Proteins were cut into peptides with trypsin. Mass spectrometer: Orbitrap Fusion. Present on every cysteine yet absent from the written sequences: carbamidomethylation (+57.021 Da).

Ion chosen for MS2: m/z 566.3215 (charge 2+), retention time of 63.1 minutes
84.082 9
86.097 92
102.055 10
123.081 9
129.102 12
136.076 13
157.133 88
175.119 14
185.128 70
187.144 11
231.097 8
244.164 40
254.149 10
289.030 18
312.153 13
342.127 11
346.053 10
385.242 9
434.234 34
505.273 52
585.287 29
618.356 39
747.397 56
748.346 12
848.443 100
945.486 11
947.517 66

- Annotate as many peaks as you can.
  848.44: y8
86.10: immonium L/I
157.13: a2
185.13: b2
947.52: y9
747.40: y7
505.27: y5
618.36: y6
434.23: y4
175.12: y1
102.06: immonium E
385.24: b4
231.10: int(TE)

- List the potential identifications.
  #1 AIVTEIAGTTR (near certain, 99%)

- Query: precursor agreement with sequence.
  The theoretical value, m/z 566.3220, yields a relative error of -1.0 ppm.

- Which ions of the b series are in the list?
  b2 and b4.